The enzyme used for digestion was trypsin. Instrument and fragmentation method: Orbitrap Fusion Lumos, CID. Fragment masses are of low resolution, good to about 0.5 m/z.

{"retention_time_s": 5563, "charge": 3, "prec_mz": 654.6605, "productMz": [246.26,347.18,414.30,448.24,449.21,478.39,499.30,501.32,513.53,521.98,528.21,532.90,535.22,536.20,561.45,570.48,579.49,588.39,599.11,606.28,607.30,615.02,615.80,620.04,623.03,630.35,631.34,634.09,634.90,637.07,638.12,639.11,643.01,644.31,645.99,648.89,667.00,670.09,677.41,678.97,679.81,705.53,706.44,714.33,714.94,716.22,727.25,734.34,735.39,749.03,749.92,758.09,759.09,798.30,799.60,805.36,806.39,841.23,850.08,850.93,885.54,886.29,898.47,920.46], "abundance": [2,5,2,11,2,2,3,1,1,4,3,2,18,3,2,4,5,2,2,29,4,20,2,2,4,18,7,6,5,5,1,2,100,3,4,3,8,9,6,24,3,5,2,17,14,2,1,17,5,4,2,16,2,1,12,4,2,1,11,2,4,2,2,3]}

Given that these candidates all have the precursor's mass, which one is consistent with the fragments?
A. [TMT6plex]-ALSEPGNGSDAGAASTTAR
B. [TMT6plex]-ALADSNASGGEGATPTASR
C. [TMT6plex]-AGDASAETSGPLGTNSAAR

Choice A, [TMT6plex]-ALSEPGNGSDAGAASTTAR.

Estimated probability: 99%
Annotation: 347.18 y3 | 414.30 b2 | 448.24 y4 | 449.21 y4 isotope | 532.90 y12++ | 535.22 y5 | 536.20 y5 isotope | 588.39 y6-H2O | 606.28 y6 | 607.30 y6 isotope | 615.02 b11++ | 630.35 b4 | 631.34 b4 isotope | 643.01 b12++ | 667.00 y15++ | 670.09 b13-H2O++ | 677.41 y7 | 678.97 b13++ | 714.33 b14++ | 734.34 y8 | 735.39 y8 isotope | 758.09 b15++ | 799.60 b16-H2O++ | 805.36 y9 | 806.39 y9 isotope | 850.08 b17-H2O++ | 920.46 y10